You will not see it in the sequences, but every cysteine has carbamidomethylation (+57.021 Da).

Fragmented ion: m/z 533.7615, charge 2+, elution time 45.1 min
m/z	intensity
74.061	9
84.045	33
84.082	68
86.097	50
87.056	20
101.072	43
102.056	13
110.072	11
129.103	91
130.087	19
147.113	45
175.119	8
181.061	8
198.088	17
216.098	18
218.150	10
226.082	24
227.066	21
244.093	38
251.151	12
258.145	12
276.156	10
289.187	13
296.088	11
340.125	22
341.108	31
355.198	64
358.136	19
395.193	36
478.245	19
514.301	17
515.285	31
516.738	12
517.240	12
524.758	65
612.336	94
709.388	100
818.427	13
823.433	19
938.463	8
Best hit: QDNPPPEAAK (prob. 99%)
PTMs: none
Molecular formula: C45H71N13O17
Calculated monoisotopic mass: 1065.5091 Da
Precursor mass error: -0.6 ppm
Share of listed intensity explained: 82%
Backbone bonds with an ion: 8 of 9
Protein match: Serine/arginine (SR)-type shuttling mRNA binding protein GBP2 (GBP2, P25555)
Residues: 195-204
Taxon: Saccharomyces cerevisiae
Precursor neutral mass: 1065.508 Da
Order not shown by the fragments: P6-E7
Assigned peaks: 147.11 [y1] | 218.15 [y2] | 289.19 [y3] | 515.29 [y5] | 258.15 [y5++] | 612.34 [y6] | 709.39 [y7] | 355.20 [y7++] | 823.43 [y8] | 938.46 [y9] | 244.09 [b2] | 358.14 [b3] | 129.10 [y1-H2O] | 130.09 [y1-NH3] | 226.08 [b2-H2O] | 227.07 [b2-NH3] | 340.13 [b3-H2O] | 341.11 [b3-NH3] | 101.07 [a1] | 216.10 [a2] | 524.76 [prec-H2O++] | 395.19 [int. PPEA] | 84.05 [Imm-E-H2O] | 84.08 [Imm-K-NH3] | 87.06 [Imm-N] | 102.06 [Imm-E]

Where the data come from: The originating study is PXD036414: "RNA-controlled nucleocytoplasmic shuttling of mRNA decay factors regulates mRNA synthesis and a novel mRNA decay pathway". The sample derives from Saccharomyces cerevisiae. Sample details: treatment: anti-FLAG pull-down (bait Xrn1-FLAG); extract: SDS-PAGE in-gel tryptic digest. For digestion, trypsin was used. Setup: Q Exactive, HCD.